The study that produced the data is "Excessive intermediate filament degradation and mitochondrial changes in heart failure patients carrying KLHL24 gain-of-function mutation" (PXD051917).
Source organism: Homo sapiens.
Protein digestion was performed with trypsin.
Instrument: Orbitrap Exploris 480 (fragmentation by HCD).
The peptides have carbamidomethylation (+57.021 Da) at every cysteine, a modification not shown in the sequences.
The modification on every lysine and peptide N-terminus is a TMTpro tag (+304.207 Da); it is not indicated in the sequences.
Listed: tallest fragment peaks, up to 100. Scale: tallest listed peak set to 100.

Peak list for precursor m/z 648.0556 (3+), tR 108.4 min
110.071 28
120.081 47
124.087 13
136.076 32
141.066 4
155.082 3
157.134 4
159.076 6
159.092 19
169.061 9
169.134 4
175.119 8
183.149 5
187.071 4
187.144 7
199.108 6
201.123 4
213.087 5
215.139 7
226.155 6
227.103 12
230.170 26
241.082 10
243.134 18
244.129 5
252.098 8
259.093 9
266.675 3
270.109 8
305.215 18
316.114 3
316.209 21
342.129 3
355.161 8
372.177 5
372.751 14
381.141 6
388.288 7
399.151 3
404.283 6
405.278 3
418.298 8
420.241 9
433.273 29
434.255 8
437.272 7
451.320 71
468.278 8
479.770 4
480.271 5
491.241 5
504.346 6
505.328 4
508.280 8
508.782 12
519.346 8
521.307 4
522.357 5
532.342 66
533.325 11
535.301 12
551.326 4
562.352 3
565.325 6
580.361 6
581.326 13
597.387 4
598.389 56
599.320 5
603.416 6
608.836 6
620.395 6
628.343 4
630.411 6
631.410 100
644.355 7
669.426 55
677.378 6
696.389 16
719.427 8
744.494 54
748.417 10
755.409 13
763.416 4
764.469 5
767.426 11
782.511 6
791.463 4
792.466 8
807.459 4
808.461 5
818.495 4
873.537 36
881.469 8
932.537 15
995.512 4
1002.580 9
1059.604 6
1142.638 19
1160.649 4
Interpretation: QVVLEEGTIAFK
Reliability: 99%
Theoretical neutral mass: 1941.1432 Da
Precursor error: +0.9 ppm
Cleavages seen: 11 of 11
Protein match: Platelet glycoprotein 4 (CD36, P16671)
Residues: 41-52
Species: Homo sapiens
Measured neutral mass: 1941.145 Da
Residues whose order the peaks leave open: none
Fragment assignments: 451.320 is y1 | 598.389 is y2 | 669.426 is y3 | 782.511 is y4 | 433.273 is b1 | 532.342 is b2 | 631.410 is b3 | 744.494 is b4 | 873.537 is b5 | 1002.580 is b6 | 1059.604 is b7 | 1160.649 is b8 | 1142.638 is b8-18 | 405.278 is a1 | 504.346 is a2 | 603.416 is a3 | 141.066 is GT-18 internal | 159.076 is GT internal | 169.061 is EG-18 internal | 187.071 is EG internal | 187.144 is TI-28 internal | 215.139 is TI internal | 241.082 is EE-18 internal | 243.134 is LE internal | 259.093 is EE internal | 316.114 is EEG internal | 372.177 is LEE internal | 120.081 is imm. F | 305.215 is tag ion